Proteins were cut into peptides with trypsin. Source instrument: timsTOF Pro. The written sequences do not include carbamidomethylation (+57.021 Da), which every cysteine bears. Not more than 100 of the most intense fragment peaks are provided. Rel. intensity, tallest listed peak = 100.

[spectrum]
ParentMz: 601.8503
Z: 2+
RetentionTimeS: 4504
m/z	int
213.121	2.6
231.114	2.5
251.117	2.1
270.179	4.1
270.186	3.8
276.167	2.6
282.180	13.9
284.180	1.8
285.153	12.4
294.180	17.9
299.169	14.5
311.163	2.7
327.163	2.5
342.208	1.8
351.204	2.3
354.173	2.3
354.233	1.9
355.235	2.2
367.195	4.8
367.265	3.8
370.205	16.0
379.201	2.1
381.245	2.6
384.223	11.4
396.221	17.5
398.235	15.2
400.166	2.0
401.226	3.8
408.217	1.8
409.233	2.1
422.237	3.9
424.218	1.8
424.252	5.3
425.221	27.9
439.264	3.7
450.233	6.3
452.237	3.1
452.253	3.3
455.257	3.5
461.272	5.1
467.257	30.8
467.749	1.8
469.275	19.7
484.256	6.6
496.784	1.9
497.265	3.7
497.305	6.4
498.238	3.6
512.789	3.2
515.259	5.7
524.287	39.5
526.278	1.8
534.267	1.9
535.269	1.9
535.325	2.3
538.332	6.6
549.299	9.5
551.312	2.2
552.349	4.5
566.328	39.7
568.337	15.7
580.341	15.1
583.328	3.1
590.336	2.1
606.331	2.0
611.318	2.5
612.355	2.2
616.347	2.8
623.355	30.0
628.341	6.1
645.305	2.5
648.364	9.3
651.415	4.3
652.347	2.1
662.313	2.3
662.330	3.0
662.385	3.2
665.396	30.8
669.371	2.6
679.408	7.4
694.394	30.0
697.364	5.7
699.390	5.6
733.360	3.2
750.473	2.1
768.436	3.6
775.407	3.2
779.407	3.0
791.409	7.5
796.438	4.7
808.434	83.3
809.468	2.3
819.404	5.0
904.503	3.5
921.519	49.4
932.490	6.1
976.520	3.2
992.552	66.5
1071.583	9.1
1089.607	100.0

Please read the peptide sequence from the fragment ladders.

For precursor m/z 601.8503 and charge 2+: neutral mass 1201.686 Da.

Beginning at water plus a proton (19.018), read the y ions from the C-terminus:
y2 294.180: +275.162 = a gap, perhaps F + K
y3 425.221: +131.041 = M
y4 524.287: +99.066 = V
y5 623.355: +99.068 = V
y6 694.394: +71.039 = A
y7 808.434: +114.040 = N
y8 921.519: +113.085 = L/I
y9 992.552: +71.033 = A
y10 1089.607: +97.055 = P
MH+ minus the last y ion: 113.09 = L/I

b-ion ladder, read starting at the N-terminus, from a single proton (1.007):
b ion 282.180: +281.173 = a gap (residues unknown)
b ion 580.341: +298.161 = a gap (residues unknown)
b ion 679.408: +99.067 = V

Combined: LPALNAVVM{275.162}. These steps give only the mass of each gap. L is written for L/I.

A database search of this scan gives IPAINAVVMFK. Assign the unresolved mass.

- FK: calculated 275.163, observed 275.162
Whole peptide: calculated 1201.689 Da, measured 1201.686.

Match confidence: 99%
Matched peaks:
y_10 1089.607
y_7 808.434
y_9 992.552
y_8 921.519
PAINAV internal 566.328
y_4 524.287
PAINA internal 467.257
y_6 694.394
y_5 623.355
y_3 425.221
y_2 294.180
PAIN internal 396.221
AINA internal 370.205
INAV internal 398.235
b_6 580.341
AIN internal 299.169
b_3 282.180
NAV internal 285.153
NAVV internal 384.223
y_7-NH3 791.409
b_7 679.408
a_6 552.349
a_7 651.415
AVV internal 270.179
b_7-NH3 662.385
y_2-H2O 276.167
VM internal 231.114
y_5-NH3 606.331
y_9 2+ 496.784